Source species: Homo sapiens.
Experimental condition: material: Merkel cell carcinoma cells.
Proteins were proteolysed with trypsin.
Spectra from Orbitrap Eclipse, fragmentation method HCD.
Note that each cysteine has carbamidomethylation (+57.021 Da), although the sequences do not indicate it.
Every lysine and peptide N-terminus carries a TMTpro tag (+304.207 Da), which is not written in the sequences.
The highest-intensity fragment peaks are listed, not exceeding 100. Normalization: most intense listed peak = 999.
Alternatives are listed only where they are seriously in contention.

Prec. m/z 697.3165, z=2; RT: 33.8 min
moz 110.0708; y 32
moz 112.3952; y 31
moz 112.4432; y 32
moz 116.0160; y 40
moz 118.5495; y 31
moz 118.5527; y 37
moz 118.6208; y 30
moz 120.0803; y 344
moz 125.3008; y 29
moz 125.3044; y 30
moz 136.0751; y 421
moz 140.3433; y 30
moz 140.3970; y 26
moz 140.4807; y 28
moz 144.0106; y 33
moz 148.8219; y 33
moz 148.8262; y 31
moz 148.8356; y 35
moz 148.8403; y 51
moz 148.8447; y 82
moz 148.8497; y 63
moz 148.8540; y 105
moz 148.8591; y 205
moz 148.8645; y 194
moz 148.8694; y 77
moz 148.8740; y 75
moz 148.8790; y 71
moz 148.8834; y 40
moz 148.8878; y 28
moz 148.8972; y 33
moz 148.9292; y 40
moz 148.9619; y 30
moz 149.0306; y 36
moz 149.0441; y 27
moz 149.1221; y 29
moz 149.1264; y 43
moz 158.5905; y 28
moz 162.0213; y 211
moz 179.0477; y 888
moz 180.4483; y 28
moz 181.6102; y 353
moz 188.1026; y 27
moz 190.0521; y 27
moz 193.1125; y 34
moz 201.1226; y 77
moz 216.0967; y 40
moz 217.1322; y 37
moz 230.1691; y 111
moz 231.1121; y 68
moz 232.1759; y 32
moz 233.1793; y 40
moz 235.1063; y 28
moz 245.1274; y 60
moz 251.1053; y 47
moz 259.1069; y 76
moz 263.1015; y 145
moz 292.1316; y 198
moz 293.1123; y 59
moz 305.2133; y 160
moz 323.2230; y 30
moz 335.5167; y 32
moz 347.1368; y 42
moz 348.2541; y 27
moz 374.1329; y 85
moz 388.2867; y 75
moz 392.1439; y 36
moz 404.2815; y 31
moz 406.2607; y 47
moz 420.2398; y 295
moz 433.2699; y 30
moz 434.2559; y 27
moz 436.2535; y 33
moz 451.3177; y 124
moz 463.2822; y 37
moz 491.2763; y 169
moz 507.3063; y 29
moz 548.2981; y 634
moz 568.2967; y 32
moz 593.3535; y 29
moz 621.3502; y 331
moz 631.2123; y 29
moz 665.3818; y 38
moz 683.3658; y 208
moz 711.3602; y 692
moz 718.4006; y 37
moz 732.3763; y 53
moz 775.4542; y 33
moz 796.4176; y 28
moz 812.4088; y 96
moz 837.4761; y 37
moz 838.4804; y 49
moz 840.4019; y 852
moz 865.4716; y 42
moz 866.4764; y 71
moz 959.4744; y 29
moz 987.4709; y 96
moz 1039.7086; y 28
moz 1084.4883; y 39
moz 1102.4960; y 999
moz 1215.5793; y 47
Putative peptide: DAGYEFDIC, probability 99%
Calculated mass: 1392.6192 Da
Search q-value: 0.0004
Neutral mass: 1392.618 Da
Annotation: 120.0803: Imm-F, 136.0751: Imm-Y, 179.0477: y1, 235.1063: int. FD-CO, 263.1015: int. FD, 292.1316: y2, 293.1123: int. YE, 305.2133: intact tag, 374.1329: int. EFD-H2O, 392.1439: int. EFD, 420.2398: b1, 463.2822: a2, 491.2763: b2, 548.2981: b3, 683.3658: a4, 711.3602: b4, 812.4088: a5, 840.4019: b5, 959.4744: a6, 987.4709: b6, 1084.4883: b7-H2O, 1102.4960: b7, 1215.5793: b8